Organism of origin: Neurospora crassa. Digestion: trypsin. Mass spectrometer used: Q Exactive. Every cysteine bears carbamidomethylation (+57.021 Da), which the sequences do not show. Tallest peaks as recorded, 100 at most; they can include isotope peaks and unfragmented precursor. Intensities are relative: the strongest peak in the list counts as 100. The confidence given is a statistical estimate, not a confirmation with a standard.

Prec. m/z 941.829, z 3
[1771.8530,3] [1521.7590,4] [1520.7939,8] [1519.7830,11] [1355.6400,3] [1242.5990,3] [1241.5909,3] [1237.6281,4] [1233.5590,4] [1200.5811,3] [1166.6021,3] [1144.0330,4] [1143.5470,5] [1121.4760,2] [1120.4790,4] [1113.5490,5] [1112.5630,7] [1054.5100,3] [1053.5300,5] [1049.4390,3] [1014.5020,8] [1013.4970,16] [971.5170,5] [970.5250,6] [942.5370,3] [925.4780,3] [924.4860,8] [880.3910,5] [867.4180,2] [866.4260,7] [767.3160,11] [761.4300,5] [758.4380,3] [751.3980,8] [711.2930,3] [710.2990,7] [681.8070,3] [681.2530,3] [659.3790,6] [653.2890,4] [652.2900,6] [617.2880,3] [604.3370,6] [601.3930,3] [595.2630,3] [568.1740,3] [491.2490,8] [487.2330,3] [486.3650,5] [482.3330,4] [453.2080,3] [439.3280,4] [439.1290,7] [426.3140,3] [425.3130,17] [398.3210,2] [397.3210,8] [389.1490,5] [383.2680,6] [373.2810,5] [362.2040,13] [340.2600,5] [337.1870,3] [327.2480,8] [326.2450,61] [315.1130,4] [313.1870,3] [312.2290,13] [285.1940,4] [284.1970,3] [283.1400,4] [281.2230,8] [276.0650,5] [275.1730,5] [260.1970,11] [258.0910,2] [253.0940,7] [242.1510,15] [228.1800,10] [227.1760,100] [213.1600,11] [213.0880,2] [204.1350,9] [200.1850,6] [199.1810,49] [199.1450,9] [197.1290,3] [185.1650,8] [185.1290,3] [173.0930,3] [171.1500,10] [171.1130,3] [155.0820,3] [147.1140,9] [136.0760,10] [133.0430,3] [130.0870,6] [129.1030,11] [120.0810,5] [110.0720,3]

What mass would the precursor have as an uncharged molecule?
Neutral mass = 3 × (m/z − 1.00728) = 2822.465 Da.

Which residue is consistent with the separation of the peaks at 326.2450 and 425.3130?
Delta = 99.0680; match: valine (V) (residue mass 99.0684).

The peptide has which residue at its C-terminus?
K, lysine.

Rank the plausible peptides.
LLVVIGPCSIHDPNAALEYCDLLLK
How sure: 99%

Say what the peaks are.
110.0720 [immonium H] | 129.1030 [y1-H2O] | 130.0870 [y1-NH3] | 133.0430 [immonium C(cam)] | 136.0760 [immonium Y] | 147.1140 [y1] | 155.0820 [internal GP] | 171.1130 [internal IG] | 171.1500 [internal VV-CO] | 185.1290 [internal AL] | 185.1650 [internal LV-CO] | 199.1450 [internal VV] | 199.1810 [a2] | 200.1850 [a2+i] | 213.0880 [internal DP] | 213.1600 [internal LV] | 227.1760 [b2] | 228.1800 [b2+i] | 253.0940 [internal HD] | 258.0910 [internal PC] | 260.1970 [y2] | 276.0650 [internal CD] | 283.1400 [internal PNA] | 312.2290 [internal LVV] | 315.1130 [internal GPC] | 326.2450 [b3] | 327.2480 [b3+i] | 340.2600 [internal LLL] | 373.2810 [y3] | 389.1490 [internal CDL] | 425.3130 [b4] | 426.3140 [b4+i] | 439.1290 [internal YCD] | 453.2080 [internal SIHD] | 486.3650 [y4] | 568.1740 [internal EYCD] | 595.2630 [internal PCSIH] | 601.3930 [y5] | 761.4300 [y6] | 924.4860 [y7] | 1053.5300 [y8] | 1143.5470 [y20²⁺] | 1166.6021 [y9] | 1519.7830 [y13] | 1520.7939 [y13+i] | 1771.8530 [y15]

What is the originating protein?
Phospho-2-dehydro-3-deoxyheptonate aldolase (aro-7, Q7SCQ0), residues 69 to 93.

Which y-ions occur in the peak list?
y1, y2, y3, y4, y5, y6, y7, y8, y9, y13, y15 and y20.

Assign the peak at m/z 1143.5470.
The m/z 1143.5470 peak is y20²⁺, meaning the last 20 residues (GPCSIHDPNAALEYCDLLLK), charge 2+.

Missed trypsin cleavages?
No, none.